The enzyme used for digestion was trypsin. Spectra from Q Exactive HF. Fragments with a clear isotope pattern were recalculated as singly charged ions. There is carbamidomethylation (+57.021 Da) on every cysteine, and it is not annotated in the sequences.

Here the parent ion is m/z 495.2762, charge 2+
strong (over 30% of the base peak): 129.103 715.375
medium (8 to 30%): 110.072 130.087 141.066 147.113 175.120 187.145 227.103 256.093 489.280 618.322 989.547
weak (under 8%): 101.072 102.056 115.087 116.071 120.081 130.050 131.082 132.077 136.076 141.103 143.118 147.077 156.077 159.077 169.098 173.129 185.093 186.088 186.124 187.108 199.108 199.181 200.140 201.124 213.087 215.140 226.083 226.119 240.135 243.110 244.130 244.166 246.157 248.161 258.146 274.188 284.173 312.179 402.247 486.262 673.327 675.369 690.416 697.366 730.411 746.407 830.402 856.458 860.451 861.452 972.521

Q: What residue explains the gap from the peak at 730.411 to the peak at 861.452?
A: Observed difference: 131.041. Matching residue: methionine (M). Residue mass: 131.040.

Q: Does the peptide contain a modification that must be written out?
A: No, there is none to report.

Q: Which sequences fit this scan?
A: {"KMVENLQK": "probable"}

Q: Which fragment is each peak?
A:
147.11 → y1 +K
730.41 → y6
861.45 → y7 +M
715.38 → b6
129.10 → y1-H2O
130.09 → y1-NH3
258.15 → y2-NH3
697.37 → b6-H2O
486.26 → parent-H2O²⁺
989.55 → parent
101.07 → imm Q
102.06 → imm E

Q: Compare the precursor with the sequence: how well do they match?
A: +0.3 ppm, based on a calculated m/z of 495.2761.